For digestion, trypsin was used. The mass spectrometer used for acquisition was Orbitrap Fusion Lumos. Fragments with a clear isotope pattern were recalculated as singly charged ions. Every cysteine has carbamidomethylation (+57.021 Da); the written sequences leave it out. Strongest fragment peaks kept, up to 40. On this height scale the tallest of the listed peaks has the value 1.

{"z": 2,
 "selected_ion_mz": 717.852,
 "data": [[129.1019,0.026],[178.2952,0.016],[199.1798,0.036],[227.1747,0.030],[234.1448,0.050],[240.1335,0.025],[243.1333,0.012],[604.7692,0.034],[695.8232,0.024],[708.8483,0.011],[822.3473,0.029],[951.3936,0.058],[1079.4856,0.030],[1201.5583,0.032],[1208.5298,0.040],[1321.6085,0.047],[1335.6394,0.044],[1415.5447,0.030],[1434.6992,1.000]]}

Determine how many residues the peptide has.
13 residues.

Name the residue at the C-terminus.
That is lysine (K).

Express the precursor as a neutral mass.
The expression (m/z − 1.00728) × 2 evaluates to 1433.689 Da.

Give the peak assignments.
y2 +SK = 234.1448, y8 = 822.3473, y9 +E = 951.3936, y10 +K = 1079.4856, y11 +E = 1208.5298, y11^2 = 604.7692, y12 +L = 1321.6085, b2 +LL = 227.1747, b11 = 1201.5583, y1-H2O = 129.1019, a2 = 199.1798, prec-H2O^2 = 708.8483, prec = 1434.6992

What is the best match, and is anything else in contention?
{"LLEKEDSEAADSK": "99%"}

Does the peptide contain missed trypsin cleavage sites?
Yes, 1: after K4.